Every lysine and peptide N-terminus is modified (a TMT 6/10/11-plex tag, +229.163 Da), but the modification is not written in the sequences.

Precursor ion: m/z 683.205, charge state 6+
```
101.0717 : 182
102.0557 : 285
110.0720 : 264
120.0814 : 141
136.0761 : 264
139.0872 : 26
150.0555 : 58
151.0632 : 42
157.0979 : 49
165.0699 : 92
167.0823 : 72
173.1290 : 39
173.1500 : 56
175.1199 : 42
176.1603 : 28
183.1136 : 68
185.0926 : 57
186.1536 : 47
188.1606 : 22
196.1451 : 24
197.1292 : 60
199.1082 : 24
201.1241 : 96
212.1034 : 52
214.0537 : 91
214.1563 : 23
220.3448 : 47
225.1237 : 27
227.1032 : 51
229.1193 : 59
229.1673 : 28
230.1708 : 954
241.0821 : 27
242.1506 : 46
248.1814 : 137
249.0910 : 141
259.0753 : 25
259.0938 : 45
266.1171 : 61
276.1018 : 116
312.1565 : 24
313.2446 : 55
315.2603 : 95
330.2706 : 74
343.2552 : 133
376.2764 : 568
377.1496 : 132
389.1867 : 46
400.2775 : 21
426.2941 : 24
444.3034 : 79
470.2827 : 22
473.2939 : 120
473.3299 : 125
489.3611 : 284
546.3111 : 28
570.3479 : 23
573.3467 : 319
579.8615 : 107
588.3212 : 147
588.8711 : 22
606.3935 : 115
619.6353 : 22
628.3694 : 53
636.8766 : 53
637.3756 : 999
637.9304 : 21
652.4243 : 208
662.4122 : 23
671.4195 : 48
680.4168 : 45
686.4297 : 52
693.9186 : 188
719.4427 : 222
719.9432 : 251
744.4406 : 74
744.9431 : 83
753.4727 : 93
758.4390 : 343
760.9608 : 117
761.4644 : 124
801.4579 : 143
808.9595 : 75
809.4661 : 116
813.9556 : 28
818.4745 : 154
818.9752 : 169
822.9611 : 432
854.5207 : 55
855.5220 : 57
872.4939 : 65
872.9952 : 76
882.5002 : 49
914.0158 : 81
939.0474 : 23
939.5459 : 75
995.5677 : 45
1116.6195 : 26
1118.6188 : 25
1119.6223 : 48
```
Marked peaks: 376.28 (y1); 489.36 (y2); 652.42 (y3); 753.47 (y4); 854.52 (y5); 606.39 (y6++); 719.44 (y8++); 343.26 (b1); 444.30 (b2); 573.35 (b3); 686.43 (b4); 801.46 (b5); 579.86 (b6++); 637.38 (b7++); 693.92 (b8++); 758.44 (b9++); 822.96 (b10++); 872.49 (b11++); 760.96 (y9-H3PO4++); 818.47 (y10-H3PO4++); 882.50 (y11-H3PO4++); 939.05 (y12-H3PO4++); 426.29 (b2-H2O); 628.37 (b7-H2O++); 813.96 (b10-H2O++); 914.02 (b12-H2O++); 315.26 (a1); 173.13 (int. VT-CO); 183.11 (int. VT-H2O); 199.11 (int. PE-CO); 201.12 (int. VT); 214.16 (int. QL-CO); 227.10 (int. PE); 229.12 (int. LD); 241.08 (int. EE-H2O); 242.15 (int. QL); 249.09 (int. TM(ox)); 259.09 (int. EE); 276.10 (int. M(ox)Q); 377.15 (int. TM(ox)Q); 389.19 (int. M(ox)QL); 473.29 (int. DK); 588.32 (int. DKD); 101.07 (Q immonium); 102.06 (E immonium); 136.08 (Y immonium); 230.17 (intact tag); 719.94 (y8++ 13C); 761.46 (y9-H3PO4++ 13C); 818.98 (y10-H3PO4++ 13C); 855.52 (y5 13C); 873.00 (b11++ 13C)
Proposed sequence: ITELDKDLEEVTM(ox)QLQDT(ph)PEKTTYIK (confidence 0.99)
Modifications: oxidation on M13 and phosphorylation on T18 | Explained intensity: 76% | Cleavages seen: 18 of 25 | Organism: Mus musculus | Order not shown by the fragments: T12-T18, P19-E20

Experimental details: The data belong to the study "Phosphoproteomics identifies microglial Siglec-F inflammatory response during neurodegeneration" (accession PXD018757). The sample analysed here came from Mus musculus. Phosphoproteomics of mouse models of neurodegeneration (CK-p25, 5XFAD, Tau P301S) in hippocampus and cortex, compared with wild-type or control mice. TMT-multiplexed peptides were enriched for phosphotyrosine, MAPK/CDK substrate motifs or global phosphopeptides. The sample: method: TMT labelled, phosphopeptide enrichment, LC-MS/MS. Enzyme used for proteolysis: trypsin. Fragmentation was done with HCD.